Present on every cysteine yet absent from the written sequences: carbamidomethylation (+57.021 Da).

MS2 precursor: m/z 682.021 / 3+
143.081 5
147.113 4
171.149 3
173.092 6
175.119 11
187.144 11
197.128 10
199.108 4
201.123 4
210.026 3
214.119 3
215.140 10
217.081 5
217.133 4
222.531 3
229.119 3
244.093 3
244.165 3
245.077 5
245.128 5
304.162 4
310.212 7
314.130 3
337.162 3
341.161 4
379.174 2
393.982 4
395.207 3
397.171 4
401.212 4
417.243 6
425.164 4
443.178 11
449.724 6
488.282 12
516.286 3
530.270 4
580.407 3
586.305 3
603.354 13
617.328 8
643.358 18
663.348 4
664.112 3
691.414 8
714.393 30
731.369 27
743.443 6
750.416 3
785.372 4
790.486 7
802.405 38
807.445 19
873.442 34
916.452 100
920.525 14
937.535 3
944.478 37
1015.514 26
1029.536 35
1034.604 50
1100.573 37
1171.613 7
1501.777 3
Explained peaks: b8 = 916.452; y7 = 802.405; b10 = 1100.573; y9 = 944.478; b9 = 1029.536; y8 = 873.442; b6 = 714.393; y6 = 731.369; y10 = 1015.514; b5 = 643.358; y4 = 488.282; y1 = 175.119; internal-TL-CO = 187.144; internal-TL = 215.140; internal-TL-H2O = 197.128; y5 = 617.328; b11 = 1171.613; b8-H2O++ = 449.724; y3 = 417.243; internal-FP = 245.128; internal-AA = 143.081; internal-DI-CO = 201.123; b4 = 530.270; internal-PT = 199.108; internal-FP-CO = 217.133; y7-NH3 = 785.372; y2 = 304.162; b7++ = 401.212; b11++ = 586.305; internal-AAA = 214.119; internal-NE = 244.093; internal-DI = 229.119
Leading candidate: (fo)-RFPTLASDIAAAANEALER (0.45); else RFPT(fo)LASDIAAAANEALER (0.40)

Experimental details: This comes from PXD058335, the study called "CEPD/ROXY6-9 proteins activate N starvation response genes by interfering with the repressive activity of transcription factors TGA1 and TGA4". Origin (species): Arabidopsis thaliana. Protein cleavage by trypsin. Instrument of acquisition: Q Exactive HF. Processing: isotope clusters collapsed and converted to charge 1; other peaks left as measured.